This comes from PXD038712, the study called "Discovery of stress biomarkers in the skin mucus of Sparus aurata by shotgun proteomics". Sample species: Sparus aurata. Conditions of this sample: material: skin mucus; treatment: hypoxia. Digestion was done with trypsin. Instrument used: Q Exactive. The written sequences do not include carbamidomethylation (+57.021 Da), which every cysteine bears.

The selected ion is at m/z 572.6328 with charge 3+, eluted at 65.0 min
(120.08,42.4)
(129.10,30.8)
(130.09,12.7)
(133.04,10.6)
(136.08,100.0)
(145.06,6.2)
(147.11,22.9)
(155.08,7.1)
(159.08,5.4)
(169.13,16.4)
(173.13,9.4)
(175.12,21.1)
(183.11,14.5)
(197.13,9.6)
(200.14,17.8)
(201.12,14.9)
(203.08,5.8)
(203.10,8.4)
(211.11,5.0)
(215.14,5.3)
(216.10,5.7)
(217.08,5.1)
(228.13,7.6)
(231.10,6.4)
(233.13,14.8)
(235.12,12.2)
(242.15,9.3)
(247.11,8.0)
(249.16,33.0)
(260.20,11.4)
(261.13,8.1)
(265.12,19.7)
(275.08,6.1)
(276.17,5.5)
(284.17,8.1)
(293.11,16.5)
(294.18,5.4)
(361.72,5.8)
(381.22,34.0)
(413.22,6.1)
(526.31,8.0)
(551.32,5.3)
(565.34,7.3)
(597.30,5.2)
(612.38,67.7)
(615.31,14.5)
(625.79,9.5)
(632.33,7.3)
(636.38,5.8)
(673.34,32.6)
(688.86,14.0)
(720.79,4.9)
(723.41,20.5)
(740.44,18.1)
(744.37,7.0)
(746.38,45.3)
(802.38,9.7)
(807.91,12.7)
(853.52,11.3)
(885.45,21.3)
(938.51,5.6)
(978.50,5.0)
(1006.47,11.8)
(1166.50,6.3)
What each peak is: 129.10: y1-18, 130.09: y1-17, 136.08: immonium Y, 147.11: y1, 197.13: b2-64, 233.13: a2, 261.13: b2, 284.17: y2, 381.22: y3, 551.32: b6-64, 565.34: y5, 597.30: b6-18, 615.31: b6, 636.38: y6, 723.41: y7, 938.51: y9
Sequences that fit:
#1 M(ox)LTGPVYSQSAALPHK (99%)
Mods: oxidation on M1
Intensity explained: 32%
Cleavages seen: 9 of 15
Protein match: Cullin-associated and neddylation-dissociated 1 (CAND1, A0A671W972)
Taxon: Sparus aurata
Observed mass: 1714.877 Da
Probable second peptide in the scan: YIGGCCGFEPYHTR, charge 3, m/z 572.91; its peaks: 175.12: y1, 276.17: y2, 413.22: y3, 673.34: y5, 802.38: y6, 1006.47: y8, 1166.50: y9